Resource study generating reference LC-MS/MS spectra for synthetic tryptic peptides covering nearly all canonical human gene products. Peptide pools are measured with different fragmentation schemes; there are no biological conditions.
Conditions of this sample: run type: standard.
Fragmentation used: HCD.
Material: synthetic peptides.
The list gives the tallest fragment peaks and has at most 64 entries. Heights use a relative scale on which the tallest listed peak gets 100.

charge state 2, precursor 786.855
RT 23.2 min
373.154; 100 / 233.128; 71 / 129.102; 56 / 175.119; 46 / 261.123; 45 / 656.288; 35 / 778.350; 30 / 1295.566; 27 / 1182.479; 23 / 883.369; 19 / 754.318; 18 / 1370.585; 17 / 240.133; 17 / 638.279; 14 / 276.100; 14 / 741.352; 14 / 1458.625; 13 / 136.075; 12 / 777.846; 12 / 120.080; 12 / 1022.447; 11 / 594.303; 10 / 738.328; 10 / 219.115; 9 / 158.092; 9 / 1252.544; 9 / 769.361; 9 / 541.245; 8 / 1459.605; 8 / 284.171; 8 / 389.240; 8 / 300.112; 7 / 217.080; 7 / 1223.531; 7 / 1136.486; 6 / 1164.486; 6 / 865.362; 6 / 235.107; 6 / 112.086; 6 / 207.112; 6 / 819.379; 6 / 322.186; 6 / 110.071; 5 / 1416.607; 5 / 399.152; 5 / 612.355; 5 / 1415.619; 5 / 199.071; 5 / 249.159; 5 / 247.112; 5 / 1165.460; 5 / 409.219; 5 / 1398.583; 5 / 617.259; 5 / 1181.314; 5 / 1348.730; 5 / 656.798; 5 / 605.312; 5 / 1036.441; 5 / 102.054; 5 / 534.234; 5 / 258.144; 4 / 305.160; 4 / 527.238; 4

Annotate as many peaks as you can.
mz,ion
175.119,y1 +R
322.186,y2 +F
409.219,y3 +S
594.303,y5 +GQ
754.318,y6 +C(cam)
883.369,y7 +E
656.798,y10++ +LC(cam)R
738.328,y11++ +Y
261.123,b2 +PY
534.234,b4 +LC(cam)
819.379,b6 +RE
1036.441,b8 +C(cam)G
1164.486,b9 +Q
1398.583,b11 +SF
158.092,y1-NH3
305.160,y2-NH3
865.362,y7-H2O
1022.447,y8-NH3
1182.479,y9-NH3
1295.566,y10-NH3
1458.625,y11-NH3
617.259,b10-H2O++
233.128,a2
1370.585,a11
777.846,precursor-H2O++
778.350,precursor-NH3++
207.112,int. SF-CO
235.107,int. SF
102.054,imm. E
112.086,imm. R-NH3
120.080,imm. F
136.075,imm. Y

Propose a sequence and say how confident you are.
{"PYLC(cam)REC(cam)GQSFR": "near certain, 99%"}

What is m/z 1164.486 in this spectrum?
m/z 1164.486 is b9: the first 9 residues (PYLCRECGQ), charge 1+.